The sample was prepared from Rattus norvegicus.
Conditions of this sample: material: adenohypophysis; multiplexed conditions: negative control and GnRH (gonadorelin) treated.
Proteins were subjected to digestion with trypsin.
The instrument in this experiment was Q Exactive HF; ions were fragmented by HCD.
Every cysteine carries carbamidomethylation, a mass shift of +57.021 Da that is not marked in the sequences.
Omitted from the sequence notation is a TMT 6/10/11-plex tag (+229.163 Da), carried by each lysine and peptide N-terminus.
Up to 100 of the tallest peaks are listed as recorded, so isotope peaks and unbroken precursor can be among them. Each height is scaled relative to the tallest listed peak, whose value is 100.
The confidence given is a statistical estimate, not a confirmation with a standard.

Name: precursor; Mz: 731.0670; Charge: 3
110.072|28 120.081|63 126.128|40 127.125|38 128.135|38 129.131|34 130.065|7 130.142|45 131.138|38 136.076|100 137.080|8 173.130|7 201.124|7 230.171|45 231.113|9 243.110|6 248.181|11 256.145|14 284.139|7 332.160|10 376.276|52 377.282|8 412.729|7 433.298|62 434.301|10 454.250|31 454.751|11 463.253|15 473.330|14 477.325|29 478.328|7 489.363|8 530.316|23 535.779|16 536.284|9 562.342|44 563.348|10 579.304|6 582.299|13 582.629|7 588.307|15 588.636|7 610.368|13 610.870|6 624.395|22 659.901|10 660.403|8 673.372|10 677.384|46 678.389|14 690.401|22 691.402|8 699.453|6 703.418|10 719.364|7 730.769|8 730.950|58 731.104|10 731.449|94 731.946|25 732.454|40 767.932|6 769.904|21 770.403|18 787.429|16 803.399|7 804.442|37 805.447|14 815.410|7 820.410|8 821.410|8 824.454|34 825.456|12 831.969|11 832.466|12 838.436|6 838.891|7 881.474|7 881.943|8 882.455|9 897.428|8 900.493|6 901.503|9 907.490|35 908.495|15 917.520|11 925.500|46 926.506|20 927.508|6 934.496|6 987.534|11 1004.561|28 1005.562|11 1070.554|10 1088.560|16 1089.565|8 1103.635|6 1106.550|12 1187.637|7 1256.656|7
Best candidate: AASAFFTYVSLNQEGK (0.99)
Modifications: only the fixed ones
Chemical formula: C95[13C]8H157N21[15N]2O29
Theoretical neutral mass: 2190.1727 Da
Mass error: +3.0 ppm
Bond coverage: 12 of 15
Source protein: Cytosolic acyl coenzyme A thioester hydrolase (Acot7, Q64559)
Location: 326-341
Precursor neutral mass: 2190.179 Da
Order taken from the database: A1-A4
Annotated peaks: immonium F = 120.081, reporter = 126.128, reporter = 127.125, reporter = 128.135, reporter = 129.131, reporter = 130.142, reporter = 131.138, immonium Y = 136.076, immonium Y iso1 = 137.080, int SL-CO = 173.130, int SL = 201.124, whole tag = 230.171, int NQ = 243.110, y1 = 376.276, y1 iso1 = 377.282, y2 = 433.298, y2 iso1 = 434.301, b4 = 530.316, y3 = 562.342, y3 iso1 = 563.348, y4-NH3 = 673.372, b5 = 677.384, b5 iso1 = 678.389, y4 = 690.401, y4 iso1 = 691.402, y5 = 804.442, y5 iso1 = 805.447, b6 = 824.454, b6 iso1 = 825.456, y6-NH3 = 900.493, b7-H2O = 907.490, b7-H2O iso1 = 908.495, y6 = 917.520, b7 = 925.500, b7 iso1 = 926.506, b7 iso2 = 927.508, y7-NH3 = 987.534, y7 = 1004.561, y7 iso1 = 1005.562, b8-H2O = 1070.554, b8 = 1088.560, b8 iso1 = 1089.565, y8 = 1103.635, b9 = 1187.637, b10-H2O = 1256.656